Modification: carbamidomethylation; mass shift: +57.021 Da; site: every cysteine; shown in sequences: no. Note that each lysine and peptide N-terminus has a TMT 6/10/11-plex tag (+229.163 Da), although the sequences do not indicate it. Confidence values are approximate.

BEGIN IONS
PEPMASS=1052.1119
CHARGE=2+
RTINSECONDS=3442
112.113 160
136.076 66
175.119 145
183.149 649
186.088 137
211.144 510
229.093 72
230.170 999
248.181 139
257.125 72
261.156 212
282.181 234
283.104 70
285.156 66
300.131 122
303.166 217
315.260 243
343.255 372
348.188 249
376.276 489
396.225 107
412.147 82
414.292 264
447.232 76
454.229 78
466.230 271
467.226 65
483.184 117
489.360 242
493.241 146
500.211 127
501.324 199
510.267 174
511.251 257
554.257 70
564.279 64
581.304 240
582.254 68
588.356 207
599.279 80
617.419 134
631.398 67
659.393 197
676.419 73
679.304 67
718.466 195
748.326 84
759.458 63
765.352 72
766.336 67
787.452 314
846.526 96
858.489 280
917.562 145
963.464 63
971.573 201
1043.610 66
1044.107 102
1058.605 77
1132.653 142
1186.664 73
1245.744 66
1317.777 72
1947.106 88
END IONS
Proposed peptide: LASSAQALSQAQTQLK [99%]
PTMs: only the fixed ones
Monoisotopic mass: 2102.2101 Da
Mass error: -0.4 ppm
Bond coverage: 15 of 15
Measured neutral mass: 2102.209 Da
Stretches of unproven order: none
Fragment annotation: tag ion at 230.170, a1 at 315.260, b1 at 343.255, y1 at 376.276, b2 at 414.292, y2 at 489.360, b3 at 501.324, b4 at 588.356, y3 at 617.419, a5 at 631.398, b5 at 659.393, y4 at 718.466, a6 at 759.458, b6 at 787.452, y5 at 846.526, b7 at 858.489, y6 at 917.562, b8 at 971.573, b9 at 1058.605, y8 at 1132.653, b10 at 1186.664, y9 at 1245.744

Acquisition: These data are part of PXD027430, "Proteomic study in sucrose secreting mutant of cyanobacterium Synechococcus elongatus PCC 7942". The sample was prepared from Synechococcus elongatus PCC 7942 = FACHB-805. Conditions of this sample: strain: PCC 7942. Digested with trypsin. The instrument in this experiment was Q Exactive HF.